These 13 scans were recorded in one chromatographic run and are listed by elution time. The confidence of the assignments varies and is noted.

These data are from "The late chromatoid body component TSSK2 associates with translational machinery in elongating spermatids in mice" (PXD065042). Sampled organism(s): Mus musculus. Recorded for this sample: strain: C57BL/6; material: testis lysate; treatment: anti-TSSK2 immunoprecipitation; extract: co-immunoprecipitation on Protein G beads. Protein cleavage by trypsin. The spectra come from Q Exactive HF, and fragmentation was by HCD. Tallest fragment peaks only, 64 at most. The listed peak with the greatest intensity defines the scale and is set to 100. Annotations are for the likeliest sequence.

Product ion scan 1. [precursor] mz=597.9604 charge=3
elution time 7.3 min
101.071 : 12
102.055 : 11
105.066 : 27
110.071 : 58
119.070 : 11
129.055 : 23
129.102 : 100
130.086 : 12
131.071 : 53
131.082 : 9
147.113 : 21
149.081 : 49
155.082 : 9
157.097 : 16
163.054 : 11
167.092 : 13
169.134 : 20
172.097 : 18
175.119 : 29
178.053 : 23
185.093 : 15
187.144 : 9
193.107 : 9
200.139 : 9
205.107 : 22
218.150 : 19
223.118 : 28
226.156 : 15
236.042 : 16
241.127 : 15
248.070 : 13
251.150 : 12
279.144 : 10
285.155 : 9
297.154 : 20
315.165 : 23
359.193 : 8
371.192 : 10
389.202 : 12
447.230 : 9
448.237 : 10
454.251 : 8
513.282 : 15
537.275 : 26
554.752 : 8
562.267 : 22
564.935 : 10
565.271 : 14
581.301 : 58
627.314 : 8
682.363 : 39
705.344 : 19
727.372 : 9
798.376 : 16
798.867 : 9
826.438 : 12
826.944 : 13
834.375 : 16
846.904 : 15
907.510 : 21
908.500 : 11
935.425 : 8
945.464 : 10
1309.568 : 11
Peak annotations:
147.11 → y1 +K
218.15 → y2 +A
448.24 → y4 +TE
705.34 → y6 +EQ
834.38 → y7 +E
935.43 → y8 +T
1309.57 → y12
798.38 → y15^2+ +SAK
846.90 → y16^2+ +P
564.94 → y16^3+
129.10 → y1-18
130.09 → y1-17
200.14 → y2-18
169.13 → a2
101.07 → imm(Q)
102.06 → imm(E)
565.27 → y16^3+ iso1
Matches:
  VPSAKTN[+0.9840]GTTEEQTEAK: 0.85
Mass error: +3.3 ppm
Share of listed intensity explained: 27%
Bonds covered: 9 of 16
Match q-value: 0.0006
Taxon: Mus musculus

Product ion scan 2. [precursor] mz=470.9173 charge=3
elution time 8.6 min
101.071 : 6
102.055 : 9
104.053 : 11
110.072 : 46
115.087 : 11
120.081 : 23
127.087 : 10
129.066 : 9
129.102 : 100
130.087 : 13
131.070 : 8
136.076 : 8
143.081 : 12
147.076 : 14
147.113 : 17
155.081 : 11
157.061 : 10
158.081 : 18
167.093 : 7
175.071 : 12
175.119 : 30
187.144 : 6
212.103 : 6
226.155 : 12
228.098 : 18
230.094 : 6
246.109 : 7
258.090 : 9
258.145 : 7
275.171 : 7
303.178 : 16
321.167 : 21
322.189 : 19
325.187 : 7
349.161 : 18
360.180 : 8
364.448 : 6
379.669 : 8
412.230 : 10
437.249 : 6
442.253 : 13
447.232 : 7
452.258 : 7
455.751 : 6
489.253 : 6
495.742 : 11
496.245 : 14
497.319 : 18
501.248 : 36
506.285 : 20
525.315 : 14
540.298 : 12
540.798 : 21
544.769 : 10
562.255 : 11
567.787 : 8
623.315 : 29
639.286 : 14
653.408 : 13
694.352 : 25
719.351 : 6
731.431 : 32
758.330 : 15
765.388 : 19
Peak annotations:
147.11 → y1 +K
501.25 → y4 +PPC[+57.0215]
758.33 → y6 +PC[+57.0215]
379.67 → y6^2+
412.23 → b4
525.32 → b5 +I
653.41 → b6 +K
455.75 → b8^2+ +PC[+57.0215]
129.10 → y1-18
130.09 → y1-17
447.23 → b8-17^2+
497.32 → a5
Matches:
  RGPTIKPC[+57.0215]PPC[+57.0215]K: 0.85
Mass error: +2.1 ppm
Share of listed intensity explained: 27%
Bonds covered: 5 of 11
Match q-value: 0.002

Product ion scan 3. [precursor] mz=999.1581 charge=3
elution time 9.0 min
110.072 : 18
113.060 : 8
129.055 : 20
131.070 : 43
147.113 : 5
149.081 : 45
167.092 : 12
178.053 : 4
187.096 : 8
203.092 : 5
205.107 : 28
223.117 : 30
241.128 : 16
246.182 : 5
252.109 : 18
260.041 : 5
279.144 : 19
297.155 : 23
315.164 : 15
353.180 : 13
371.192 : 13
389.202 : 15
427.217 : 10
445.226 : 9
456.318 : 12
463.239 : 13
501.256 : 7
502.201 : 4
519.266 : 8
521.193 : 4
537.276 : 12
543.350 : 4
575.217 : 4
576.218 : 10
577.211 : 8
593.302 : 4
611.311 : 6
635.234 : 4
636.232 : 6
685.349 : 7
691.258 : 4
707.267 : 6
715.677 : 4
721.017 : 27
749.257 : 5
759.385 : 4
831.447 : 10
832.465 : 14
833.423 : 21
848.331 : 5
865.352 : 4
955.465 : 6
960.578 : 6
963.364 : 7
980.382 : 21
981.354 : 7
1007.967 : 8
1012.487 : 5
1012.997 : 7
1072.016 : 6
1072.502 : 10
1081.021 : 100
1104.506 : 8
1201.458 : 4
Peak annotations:
147.11 → y1 +K
246.18 → y2 +V
537.28 → y9^2+
1072.02 → y19^2+
297.16 → b3 +QAP
611.31 → b6 +EKG
427.22 → b8^2+ +LE
759.39 → b13^2+
1012.49 → b19^2+
445.23 → y4-17
223.12 → y4-17^2+
955.47 → y8-17
279.14 → b3-18
593.30 → b6-18
1013.00 → b19^2+ iso1
Matches:
  QAPEKGLEW[+31.9898]VAYISSGSSTIYYADTVK: 0.35

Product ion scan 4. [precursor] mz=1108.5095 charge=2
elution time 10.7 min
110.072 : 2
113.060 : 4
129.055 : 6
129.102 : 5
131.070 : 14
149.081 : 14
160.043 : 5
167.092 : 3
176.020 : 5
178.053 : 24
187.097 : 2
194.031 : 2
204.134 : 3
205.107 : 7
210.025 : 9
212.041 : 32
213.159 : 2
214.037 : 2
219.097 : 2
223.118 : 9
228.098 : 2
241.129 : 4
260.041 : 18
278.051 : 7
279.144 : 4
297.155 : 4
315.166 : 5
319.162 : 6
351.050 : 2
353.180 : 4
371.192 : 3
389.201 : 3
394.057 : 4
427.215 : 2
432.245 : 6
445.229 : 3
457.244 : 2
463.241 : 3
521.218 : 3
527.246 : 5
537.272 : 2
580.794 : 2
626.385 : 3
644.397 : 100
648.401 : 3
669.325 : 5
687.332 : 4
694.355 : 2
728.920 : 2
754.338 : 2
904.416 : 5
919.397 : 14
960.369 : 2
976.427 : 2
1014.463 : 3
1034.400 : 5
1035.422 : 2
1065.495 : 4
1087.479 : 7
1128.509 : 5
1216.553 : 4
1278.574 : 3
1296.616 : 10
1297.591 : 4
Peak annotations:
219.10 → y2 +AE
521.22 → y5 +QSS
919.40 → y9
1087.48 → y11 +PA
687.33 → b7
1014.46 → b10 +PTE
1128.51 → b11 +N
1296.62 → b13 +PA
669.33 → b7-18
1278.57 → b13-18
Matches:
  ETKAGEAPTENPAPATEQSSAE with an M+1 precursor: 0.85
Share of listed intensity explained: 13%
Bonds covered: 6 of 21
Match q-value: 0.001
Taxon: Mus musculus

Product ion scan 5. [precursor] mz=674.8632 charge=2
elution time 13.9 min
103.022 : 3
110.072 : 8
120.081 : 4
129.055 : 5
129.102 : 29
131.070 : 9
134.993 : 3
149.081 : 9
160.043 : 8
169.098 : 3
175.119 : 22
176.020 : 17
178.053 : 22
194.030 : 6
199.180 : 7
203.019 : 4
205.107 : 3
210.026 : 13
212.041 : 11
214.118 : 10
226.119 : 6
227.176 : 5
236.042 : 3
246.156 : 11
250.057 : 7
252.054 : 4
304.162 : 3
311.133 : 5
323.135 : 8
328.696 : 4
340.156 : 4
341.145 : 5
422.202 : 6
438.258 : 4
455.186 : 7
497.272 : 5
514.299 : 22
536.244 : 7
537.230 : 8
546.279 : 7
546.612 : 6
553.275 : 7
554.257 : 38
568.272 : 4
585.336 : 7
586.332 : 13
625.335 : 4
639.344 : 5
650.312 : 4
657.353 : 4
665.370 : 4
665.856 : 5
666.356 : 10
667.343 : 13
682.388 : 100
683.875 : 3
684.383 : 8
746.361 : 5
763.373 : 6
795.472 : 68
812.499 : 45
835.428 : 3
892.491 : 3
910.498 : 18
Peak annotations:
175.12 → y1 +R
304.16 → y2 +E
514.30 → y4 +PI
585.34 → y5 +A
682.39 → y6 +P
795.47 → y7 +L
910.50 → y8 +D
625.34 → y11^2+ +NN[-17.0265]K
214.12 → b2 +VN
311.13 → b3 +N[-17.0265]
554.26 → b5 +KD
667.34 → b6 +L
835.43 → b8 +PA
497.27 → y4-17
892.49 → y8-18
422.20 → b4-17
536.24 → b5-18
537.23 → b5-17
650.31 → b6-17
639.34 → a6
665.86 → p-18^2+
666.36 → p-17^2+
169.10 → internal PA
226.12 → internal N[-17.0265]K
341.15 → internal N[-17.0265]KD
455.19 → internal NN[-17.0265]KD
Matches:
  VNN[-17.0265]KDLPAPIER: 0.70

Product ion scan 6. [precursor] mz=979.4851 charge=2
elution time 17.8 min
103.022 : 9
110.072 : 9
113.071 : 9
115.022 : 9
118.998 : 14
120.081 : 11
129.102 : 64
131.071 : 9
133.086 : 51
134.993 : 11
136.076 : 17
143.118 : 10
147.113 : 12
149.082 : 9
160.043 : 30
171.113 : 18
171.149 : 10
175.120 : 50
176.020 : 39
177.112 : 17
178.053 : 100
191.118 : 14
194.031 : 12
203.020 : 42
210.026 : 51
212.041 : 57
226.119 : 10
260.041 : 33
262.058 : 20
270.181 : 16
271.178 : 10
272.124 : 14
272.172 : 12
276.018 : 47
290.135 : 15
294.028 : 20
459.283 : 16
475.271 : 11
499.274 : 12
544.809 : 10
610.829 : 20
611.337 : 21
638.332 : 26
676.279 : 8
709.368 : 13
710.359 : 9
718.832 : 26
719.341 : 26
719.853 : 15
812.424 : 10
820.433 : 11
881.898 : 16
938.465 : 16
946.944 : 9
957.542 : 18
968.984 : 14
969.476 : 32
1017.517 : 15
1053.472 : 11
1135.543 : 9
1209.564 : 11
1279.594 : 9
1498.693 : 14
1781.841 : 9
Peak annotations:
175.12 → y1 +R
820.43 → y7
171.11 → b2 +AV
270.18 → b3 +V
1135.54 → b10
271.18 → y2-17
143.12 → a2
968.98 → p-18^2+
969.48 → p-17^2+
136.08 → imm(Y)
Matches:
  AVVYSNSREEC[+57.0215]STALLR with an M+3 precursor: 0.35
  AVVYSN[+0.9840]SREEC[+57.0215]STALLR with an M+2 precursor: 0.25
Either deamidation, or the instrument picked a heavier isotope.

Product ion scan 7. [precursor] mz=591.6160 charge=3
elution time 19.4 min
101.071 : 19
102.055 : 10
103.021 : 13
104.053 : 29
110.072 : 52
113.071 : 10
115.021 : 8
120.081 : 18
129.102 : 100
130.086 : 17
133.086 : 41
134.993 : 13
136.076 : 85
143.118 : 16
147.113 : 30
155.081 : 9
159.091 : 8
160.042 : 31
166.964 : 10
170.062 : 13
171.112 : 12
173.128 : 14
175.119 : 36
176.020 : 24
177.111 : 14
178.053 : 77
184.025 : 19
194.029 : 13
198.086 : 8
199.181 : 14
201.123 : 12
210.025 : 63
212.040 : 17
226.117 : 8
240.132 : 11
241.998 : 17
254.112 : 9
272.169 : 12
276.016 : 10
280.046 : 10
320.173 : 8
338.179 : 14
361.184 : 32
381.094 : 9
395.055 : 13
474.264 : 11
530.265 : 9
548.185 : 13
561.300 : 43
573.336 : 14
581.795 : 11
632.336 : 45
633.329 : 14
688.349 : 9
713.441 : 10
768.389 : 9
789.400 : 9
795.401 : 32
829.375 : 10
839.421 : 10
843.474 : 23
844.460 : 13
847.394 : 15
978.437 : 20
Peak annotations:
175.12 → y1 +R
474.26 → y4 +LGE
561.30 → y5 +S
632.34 → y6 +A
795.40 → y7 +Y
361.18 → b3 +KMT
847.39 → b8
978.44 → b9 +M
829.38 → b8-18
101.07 → imm(Q)
102.06 → imm(E)
104.05 → imm(M)
136.08 → imm(Y)
Matches:
  KMTQSPSSMYASLGER: 0.90
Mass error: +1.6 ppm
Share of listed intensity explained: 29%
Bonds covered: 7 of 15
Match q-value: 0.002

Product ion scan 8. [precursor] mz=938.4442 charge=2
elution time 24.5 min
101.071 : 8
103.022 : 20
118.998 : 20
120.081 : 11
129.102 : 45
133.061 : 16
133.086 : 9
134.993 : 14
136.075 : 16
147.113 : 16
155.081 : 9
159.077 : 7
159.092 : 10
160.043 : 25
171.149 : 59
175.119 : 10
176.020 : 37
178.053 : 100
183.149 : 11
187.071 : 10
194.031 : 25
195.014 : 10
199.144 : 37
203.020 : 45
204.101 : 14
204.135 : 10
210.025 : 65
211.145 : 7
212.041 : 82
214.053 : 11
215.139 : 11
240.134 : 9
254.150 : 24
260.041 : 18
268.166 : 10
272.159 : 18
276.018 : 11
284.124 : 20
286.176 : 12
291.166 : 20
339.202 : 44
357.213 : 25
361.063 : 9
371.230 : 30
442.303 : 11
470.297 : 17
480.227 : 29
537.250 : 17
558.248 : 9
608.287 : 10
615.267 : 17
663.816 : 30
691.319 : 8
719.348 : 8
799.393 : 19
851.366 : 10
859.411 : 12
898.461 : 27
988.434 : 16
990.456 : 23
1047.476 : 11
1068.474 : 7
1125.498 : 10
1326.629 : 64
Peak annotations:
133.06 → y1 +N
204.10 → y2 +A
558.25 → y6
615.27 → y7 +G
1068.47 → y12
1125.50 → y13 +G
159.08 → b2 +GT
272.16 → b3 +I
187.07 → y2-17
254.15 → b3-18
Matches:
  GTIPGPPMGPGPAMGPEGAAN: 0.90
Mass error: +4.4 ppm
Share of listed intensity explained: 10%
Bonds covered: 8 of 20
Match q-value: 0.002
Taxon: Mus musculus

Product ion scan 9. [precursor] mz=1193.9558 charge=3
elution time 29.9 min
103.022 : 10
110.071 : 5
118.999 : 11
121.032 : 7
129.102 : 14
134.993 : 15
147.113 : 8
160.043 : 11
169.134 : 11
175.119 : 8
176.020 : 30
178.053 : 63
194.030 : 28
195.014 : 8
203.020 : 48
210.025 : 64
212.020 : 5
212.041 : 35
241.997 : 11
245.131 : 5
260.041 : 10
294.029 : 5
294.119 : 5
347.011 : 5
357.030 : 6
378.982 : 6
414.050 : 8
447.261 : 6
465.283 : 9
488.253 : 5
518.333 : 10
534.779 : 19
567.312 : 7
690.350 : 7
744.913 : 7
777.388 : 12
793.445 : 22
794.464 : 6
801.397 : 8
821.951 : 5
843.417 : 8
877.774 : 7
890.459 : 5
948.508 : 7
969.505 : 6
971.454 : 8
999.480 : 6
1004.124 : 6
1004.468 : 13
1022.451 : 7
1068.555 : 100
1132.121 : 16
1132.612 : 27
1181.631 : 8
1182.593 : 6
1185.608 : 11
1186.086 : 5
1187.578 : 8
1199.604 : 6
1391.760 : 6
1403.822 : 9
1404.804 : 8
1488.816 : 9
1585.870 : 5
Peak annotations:
175.12 → y1 +R
488.25 → y5
801.40 → y8 +GQQ
1068.56 → y11 +PGL
534.78 → y11^2+
1181.63 → y12 +I
1391.76 → y14 +PL
1488.82 → y15 +P
744.91 → y15^2+
1585.87 → y16 +P
793.45 → y16^2+
821.95 → y17^2+ +G
567.31 → b6
948.51 → b10
1199.60 → b24^2+
1185.61 → y24-17^2+
518.33 → internal PPPLI
Matches:
  APLLGDGPRAPFNQEGQSTGPPPLIPGLGQQGAQGR with an M+1 precursor: 0.85
Share of listed intensity explained: 28%
Bonds covered: 11 of 35
Taxon: Mus musculus

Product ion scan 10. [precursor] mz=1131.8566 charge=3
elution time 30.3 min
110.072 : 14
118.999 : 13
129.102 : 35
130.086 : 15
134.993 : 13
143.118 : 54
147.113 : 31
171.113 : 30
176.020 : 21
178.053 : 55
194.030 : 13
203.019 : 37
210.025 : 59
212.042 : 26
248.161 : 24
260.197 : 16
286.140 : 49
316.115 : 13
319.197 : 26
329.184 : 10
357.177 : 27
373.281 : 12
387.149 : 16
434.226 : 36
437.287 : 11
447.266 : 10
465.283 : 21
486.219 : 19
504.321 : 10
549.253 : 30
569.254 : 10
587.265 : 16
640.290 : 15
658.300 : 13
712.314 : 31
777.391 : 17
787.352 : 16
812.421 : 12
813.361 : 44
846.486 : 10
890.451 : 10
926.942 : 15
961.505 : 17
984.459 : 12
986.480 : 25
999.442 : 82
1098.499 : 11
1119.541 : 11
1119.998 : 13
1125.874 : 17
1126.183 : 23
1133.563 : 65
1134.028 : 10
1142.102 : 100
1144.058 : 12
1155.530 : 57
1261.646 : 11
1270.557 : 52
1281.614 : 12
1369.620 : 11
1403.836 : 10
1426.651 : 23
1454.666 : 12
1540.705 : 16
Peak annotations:
147.11 → y1 +K
248.16 → y2 +T
319.20 → y3 +A
434.23 → y4 +D
549.25 → y5 +D
712.31 → y6 +Y
813.36 → y7 +T
999.44 → y8 +W
1098.50 → y9 +V
1155.53 → y10 +G
1270.56 → y11 +D
1369.62 → y12 +V
1426.65 → y13 +G
1454.67 → y26^2+
171.11 → b2 +AV
286.14 → b3 +D
357.18 → b4 +A
486.22 → b5 +E
587.27 → b6 +T
658.30 → b7 +A
787.35 → b8 +E
986.48 → b10 +KA
1133.56 → b11 +F
1261.65 → b12 +K
926.94 → b17^2+
984.46 → b18^2+ +N[+0.9840]
1120.00 → b21^2+ +GVD
129.10 → y1-18
130.09 → y1-17
569.25 → b6-18
640.29 → b7-18
143.12 → a2
329.18 → a4
1126.18 → p-17^3+
316.12 → internal DAE
387.15 → internal DN[+0.9840]GV
Matches:
  AVDAETAEKAFKQYANDN[+0.9840]GVDGVWTYDDATK: 0.90
Mass error: +4.7 ppm
Share of listed intensity explained: 62%
Bonds covered: 24 of 30
Taxon: Streptococcus sp.

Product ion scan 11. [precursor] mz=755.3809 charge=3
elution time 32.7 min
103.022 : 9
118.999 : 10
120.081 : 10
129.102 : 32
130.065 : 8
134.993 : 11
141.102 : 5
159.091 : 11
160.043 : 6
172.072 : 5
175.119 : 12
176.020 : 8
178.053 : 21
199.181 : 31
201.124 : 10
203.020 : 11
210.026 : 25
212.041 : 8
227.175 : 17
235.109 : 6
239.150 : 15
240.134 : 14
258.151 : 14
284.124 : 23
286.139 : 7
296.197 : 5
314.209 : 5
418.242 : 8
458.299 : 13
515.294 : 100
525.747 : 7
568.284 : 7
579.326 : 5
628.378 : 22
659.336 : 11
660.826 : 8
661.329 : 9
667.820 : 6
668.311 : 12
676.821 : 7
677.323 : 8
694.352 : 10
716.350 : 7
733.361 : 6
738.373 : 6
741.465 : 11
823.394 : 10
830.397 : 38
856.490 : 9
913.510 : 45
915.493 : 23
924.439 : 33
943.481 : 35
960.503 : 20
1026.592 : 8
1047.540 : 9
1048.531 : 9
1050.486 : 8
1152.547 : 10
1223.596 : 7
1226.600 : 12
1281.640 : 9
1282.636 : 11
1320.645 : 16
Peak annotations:
175.12 → y1 +R
676.82 → y12^2+
924.44 → y16^2+
667.82 → y12-18^2+
668.31 → y12-17^2+
677.32 → y12^2+ iso1
Matches:
  KAQSTEKHQEQAATSSTHHR with an M+2 precursor: 0.60
  TGEGSTVFNGAQNGVC[+57.0215]QLIRR: 0.15
Different peptides fit this precursor.

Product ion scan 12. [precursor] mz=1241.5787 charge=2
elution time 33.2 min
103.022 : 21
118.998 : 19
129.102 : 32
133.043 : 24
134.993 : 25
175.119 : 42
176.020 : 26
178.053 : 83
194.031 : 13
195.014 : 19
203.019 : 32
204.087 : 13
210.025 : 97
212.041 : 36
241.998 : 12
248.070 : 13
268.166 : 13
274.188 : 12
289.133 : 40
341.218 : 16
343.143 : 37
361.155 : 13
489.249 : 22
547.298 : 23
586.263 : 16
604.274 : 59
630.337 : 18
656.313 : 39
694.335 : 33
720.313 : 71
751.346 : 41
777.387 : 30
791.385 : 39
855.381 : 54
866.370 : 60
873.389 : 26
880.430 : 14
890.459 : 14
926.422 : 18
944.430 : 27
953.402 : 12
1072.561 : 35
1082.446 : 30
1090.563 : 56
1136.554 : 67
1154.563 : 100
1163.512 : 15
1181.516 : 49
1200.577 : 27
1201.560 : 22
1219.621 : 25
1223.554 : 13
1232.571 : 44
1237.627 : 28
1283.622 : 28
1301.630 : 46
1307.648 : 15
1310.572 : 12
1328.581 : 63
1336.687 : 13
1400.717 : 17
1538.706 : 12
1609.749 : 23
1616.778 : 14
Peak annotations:
175.12 → y1 +R
274.19 → y2 +V
547.30 → y4 +SW
873.39 → y6 +YM[+31.9898]
944.43 → y7 +A
1154.56 → y9 +PI
1301.63 → y10 +F
1400.72 → y11 +V
1616.78 → y13 +SE
361.16 → b3 +LSC[+57.0215]
489.25 → b4 +K
604.27 → b5 +D
751.35 → b6 +F
866.37 → b7 +D
953.40 → b8 +S
1082.45 → b9 +E
1181.52 → b10 +V
1328.58 → b11 +F
1538.71 → b13 +PI
1609.75 → b14 +A
855.38 → y6-18
926.42 → y7-18
1136.55 → y9-18
1283.62 → y10-18
343.14 → b3-18
586.26 → b5-18
1163.51 → b10-18
1310.57 → b11-18
1232.57 → p-18^2+
248.07 → internal SC[+57.0215]
289.13 → internal C[+57.0215]K
133.04 → imm(C(cam))
Matches:
  LSC[+57.0215]KDFDSEVFPIAYM[+31.9898]SWVR: 0.80
  LSC[+57.0215]KDFDSEVFPIAYMSW[+31.9898]VR: 0.10
Positional isomers that this scan does not fully resolve.
Taxon: Mus musculus

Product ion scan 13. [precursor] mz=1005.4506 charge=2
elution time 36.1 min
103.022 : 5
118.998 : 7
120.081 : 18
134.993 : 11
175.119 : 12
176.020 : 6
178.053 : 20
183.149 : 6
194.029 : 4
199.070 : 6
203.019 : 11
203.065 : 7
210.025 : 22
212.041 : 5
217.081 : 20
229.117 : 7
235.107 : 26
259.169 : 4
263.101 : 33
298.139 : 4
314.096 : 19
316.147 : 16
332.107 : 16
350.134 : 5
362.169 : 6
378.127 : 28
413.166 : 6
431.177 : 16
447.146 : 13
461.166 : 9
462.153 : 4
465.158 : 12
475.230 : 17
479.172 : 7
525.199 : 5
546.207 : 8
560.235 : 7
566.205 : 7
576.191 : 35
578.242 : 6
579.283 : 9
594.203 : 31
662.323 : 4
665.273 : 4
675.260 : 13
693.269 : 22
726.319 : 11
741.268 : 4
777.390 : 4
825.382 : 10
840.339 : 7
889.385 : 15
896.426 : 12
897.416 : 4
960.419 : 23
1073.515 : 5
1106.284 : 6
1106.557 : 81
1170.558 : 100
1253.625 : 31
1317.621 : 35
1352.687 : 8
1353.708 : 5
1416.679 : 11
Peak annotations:
175.12 → y1 +R
579.28 → y4 +SW[+31.9898]V
726.32 → y5 +M[+15.9949]
889.39 → y6 +Y
960.42 → y7 +A
1073.52 → y8 +I
1170.56 → y9 +P
1317.62 → y10 +F
1416.68 → y11 +V
263.10 → b2 +DF
378.13 → b3 +D
465.16 → b4 +S
594.20 → b5 +E
693.27 → b6 +V
840.34 → b7 +F
475.23 → y3-17
662.32 → y5-64
825.38 → y6-64
896.43 → y7-64
1106.56 → y9-64
1253.63 → y10-64
1352.69 → y11-64
447.15 → b4-18
576.19 → b5-18
675.26 → b6-18
235.11 → a2
350.13 → a3
566.21 → a5
665.27 → a6
199.07 → internal SE-18
203.07 → internal DS
217.08 → internal SE
229.12 → internal EV
298.14 → internal SEV-18
314.10 → internal DSE-18
316.15 → internal SEV
332.11 → internal DSE
431.18 → internal DSEV
479.17 → internal FDSE
120.08 → imm(F)
Matches:
  DFDSEVFPIAYM[+15.9949]SW[+31.9898]VR: 0.85
Mass error: -0.5 ppm
Share of listed intensity explained: 81%
Bonds covered: 12 of 15
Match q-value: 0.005
Taxon: Mus musculus